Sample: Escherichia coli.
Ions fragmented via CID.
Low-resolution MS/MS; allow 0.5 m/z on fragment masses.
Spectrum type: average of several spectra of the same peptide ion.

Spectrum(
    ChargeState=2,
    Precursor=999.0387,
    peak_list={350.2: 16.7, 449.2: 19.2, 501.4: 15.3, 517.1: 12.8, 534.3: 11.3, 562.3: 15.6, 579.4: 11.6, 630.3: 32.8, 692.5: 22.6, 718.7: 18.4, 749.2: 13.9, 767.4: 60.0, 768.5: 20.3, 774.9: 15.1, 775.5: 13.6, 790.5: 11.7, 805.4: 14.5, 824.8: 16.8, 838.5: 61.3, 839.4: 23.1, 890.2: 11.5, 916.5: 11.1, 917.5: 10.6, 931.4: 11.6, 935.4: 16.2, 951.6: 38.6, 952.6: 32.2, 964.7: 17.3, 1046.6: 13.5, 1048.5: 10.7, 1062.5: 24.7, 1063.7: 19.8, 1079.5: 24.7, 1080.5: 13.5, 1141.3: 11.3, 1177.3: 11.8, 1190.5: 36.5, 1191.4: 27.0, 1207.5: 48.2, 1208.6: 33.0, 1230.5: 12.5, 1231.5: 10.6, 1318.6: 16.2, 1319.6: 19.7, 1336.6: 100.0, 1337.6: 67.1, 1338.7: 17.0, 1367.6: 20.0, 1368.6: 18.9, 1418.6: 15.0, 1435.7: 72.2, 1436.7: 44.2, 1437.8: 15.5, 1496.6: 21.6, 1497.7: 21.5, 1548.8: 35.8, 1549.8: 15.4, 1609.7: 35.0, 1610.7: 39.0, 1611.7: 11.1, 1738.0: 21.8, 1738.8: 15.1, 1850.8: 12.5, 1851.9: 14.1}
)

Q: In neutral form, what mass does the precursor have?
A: The calculation (m/z − 1.00728) × 2 returns 1996.063 Da.

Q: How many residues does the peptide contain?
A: It has 17 residues.

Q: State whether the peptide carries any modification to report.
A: None.

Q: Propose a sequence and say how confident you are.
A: GYEVIVEQQIAHELQLK (0.99)

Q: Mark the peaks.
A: 350.2 [b3] | 449.2 [b4] | 501.4 [y4] | 534.3 [a5] | 562.3 [b5] | 630.3 [y5] | 767.4 [y6] | 768.5 [y6 iso1] | 774.9 [y13++] | 805.4 [b14++] | 838.5 [y7] | 839.4 [y7 iso1] | 951.6 [y8] | 1062.5 [y9-NH3] | 1063.7 [y9-NH3 iso1] | 1079.5 [y9] | 1080.5 [y9 iso1] | 1207.5 [y10] | 1208.6 [y10 iso1] | 1230.5 [b11] | 1231.5 [b11 iso1] | 1318.6 [y11-H2O] | 1319.6 [y11-NH3] | 1336.6 [y11] | 1337.6 [y11 iso1] | 1367.6 [b12] | 1368.6 [b12 iso1] | 1418.6 [y12-NH3] | 1435.7 [y12] | 1436.7 [y12 iso1] | 1496.6 [b13] | 1497.7 [b13 iso1] | 1548.8 [y13] | 1549.8 [y13 iso1] | 1609.7 [b14] | 1610.7 [b14 iso1] | 1850.8 [b16] | 1851.9 [b16 iso1]